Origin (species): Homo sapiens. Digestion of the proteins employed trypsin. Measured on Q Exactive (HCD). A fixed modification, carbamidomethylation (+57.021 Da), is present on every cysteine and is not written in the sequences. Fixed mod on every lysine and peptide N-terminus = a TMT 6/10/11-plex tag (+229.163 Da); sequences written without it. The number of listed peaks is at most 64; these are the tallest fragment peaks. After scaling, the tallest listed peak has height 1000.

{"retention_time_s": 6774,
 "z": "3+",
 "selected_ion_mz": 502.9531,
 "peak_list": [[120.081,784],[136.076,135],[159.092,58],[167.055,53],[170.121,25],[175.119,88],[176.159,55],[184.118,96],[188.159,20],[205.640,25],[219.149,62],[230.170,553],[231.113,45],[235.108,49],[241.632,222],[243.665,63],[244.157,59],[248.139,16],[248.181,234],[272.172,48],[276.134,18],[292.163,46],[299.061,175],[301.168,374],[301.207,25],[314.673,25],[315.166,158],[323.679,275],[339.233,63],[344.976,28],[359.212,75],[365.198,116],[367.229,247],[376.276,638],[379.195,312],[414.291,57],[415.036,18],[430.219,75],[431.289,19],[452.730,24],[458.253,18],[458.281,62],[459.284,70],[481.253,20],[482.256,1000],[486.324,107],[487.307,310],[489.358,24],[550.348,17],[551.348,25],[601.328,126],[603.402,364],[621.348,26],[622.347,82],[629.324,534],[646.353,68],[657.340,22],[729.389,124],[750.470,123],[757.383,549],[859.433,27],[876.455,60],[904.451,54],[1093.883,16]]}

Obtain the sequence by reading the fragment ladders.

The precursor, m/z 502.9531 with charge state 3+, has neutral mass 1505.837 Da.

Starting from water plus a proton (19.018), the y series reads from the C-terminus:
y1 376.276: +357.258 = K(+229.16)
y3 603.402: +227.126 = a gap (could be A + R, or L/I + N, or Q + V, in either order)
y4 750.470: +147.068 = F
From the last y ion up to MH+: 756.37 = an unread stretch

Series: b; read from: N-terminus; start: a proton (1.007):
b1 367.229: +366.222 = H with the terminal +229.16
b2 482.256: +115.027 = D
b3 629.324: +147.068 = F
b4 757.383: +128.059 = Q
b5 904.451: +147.068 = F
Beyond the last b ion, up to the whole peptide (MH+, less water): 584.38 = an unread stretch

Sequence with mass gaps: HDFQF<227.126>K.

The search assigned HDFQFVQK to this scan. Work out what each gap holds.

- VQ: calculated 227.127, observed 227.126
Calculated mass 1505.840 Da; observed 1505.837 Da.

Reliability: 98%
Fragment assignments:
y(1): 376.276
y(3): 603.402
y(4): 750.470
b(1): 367.229
b(1)++: 184.118
b(2): 482.256
b(2)++: 241.632
b(3): 629.324
b(3)++: 315.166
b(4): 757.383
b(4)++: 379.195
b(5): 904.451
b(5)++: 452.730
y(2)-H2O: 486.324
y(2)-NH3: 487.307
y(2)-NH3++: 244.157
a(1): 339.233
a(3): 601.328
a(4): 729.389
a(5): 876.455
FQ-CO internal: 248.139
FQ internal: 276.134
F immonium: 120.081
intact tag: 230.170